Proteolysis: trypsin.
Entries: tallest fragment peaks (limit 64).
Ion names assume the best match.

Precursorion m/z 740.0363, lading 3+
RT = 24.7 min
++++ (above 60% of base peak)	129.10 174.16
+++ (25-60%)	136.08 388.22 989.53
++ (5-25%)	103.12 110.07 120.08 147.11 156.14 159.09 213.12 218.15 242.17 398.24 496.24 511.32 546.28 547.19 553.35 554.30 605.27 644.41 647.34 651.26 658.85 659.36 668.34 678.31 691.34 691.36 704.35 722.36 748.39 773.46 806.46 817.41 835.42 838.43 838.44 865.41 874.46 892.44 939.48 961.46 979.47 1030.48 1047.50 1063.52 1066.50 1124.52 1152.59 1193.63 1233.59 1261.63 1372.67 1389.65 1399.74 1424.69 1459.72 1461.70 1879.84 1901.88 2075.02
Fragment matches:
- y4, 388.22
- y6, 546.28
- y7, 647.34
- y8, 748.39
- y9, 835.42
- y10, 892.44
- y11, 979.47
- y12, 1066.50
- b6, 644.41
- b7, 773.46
- b9, 989.53
- b10, 1152.59
- b17^2, 865.41
- y1-H2O, 129.10
- y9-H2O, 817.41
- y11-H2O, 961.46
- immonium F, 120.08
- immonium Y, 136.08
Possible sequences:
#1 KFGIVVETDYSSGSTTGTPGSK, almost certain
Theoretical neutral mass: 2217.0801 Da
Explained intensity: 43%
Cleavages seen: 12 of 21
Measured neutral mass: 2217.087 Da
Order not shown by the fragments: K1-V6, T8-D9, P19-K22